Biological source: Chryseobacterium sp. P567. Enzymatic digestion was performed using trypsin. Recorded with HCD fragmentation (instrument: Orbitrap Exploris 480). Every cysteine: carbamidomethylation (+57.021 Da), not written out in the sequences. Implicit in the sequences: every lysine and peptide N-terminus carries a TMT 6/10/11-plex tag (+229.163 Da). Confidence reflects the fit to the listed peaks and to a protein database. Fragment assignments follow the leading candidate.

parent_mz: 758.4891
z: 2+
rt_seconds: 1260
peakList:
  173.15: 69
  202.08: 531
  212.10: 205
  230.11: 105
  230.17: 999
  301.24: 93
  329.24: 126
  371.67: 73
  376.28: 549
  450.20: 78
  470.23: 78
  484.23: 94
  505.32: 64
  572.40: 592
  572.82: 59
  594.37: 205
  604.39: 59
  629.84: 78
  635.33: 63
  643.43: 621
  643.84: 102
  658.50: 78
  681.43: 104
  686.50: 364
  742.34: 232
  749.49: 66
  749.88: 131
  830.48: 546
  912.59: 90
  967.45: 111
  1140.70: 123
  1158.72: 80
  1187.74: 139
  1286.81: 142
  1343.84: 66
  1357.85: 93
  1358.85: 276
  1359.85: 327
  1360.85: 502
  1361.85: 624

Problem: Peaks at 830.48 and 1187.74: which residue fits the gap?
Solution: With a residue mass of 357.26, lysine (K) with a TMT 6/10/11-plex tag matches the gap of 357.26.

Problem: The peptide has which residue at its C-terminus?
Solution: Lysine (K).

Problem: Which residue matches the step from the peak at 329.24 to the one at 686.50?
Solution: Observed 357.26, residue mass 357.26, matched to lysine (K) with a TMT 6/10/11-plex tag.

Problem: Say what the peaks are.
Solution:
y1+ +K: 376.28
y2+ +E: 505.32
y3+ +V: 604.39
y5+ +PE: 830.48
y6+ +K: 1187.74
y6++: 594.37
b1+ +V: 329.24
b2+ +K: 686.50
b4+ +PE: 912.59
b6+ +VE: 1140.70
a1+: 301.24
a2+: 658.50
parent-H2O++: 749.49
cleaved tag: 230.17

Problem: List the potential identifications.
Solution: VKPEVEK - probable, 95%

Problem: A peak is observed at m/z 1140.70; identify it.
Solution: The peak at m/z 1140.70 is assigned to b6+, which represents the first 6 residues (VKPEVE), charge 1+.

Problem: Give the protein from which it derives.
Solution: PglZ domain-containing protein (EG352_10265, A0A4U8VKE5, Chryseobacterium indologenes), residues 218 to 224; the same sequence is also encoded elsewhere (other genes: 3).

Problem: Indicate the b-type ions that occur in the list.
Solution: b1, b2, b4 and b6.

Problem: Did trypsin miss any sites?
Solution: There are none.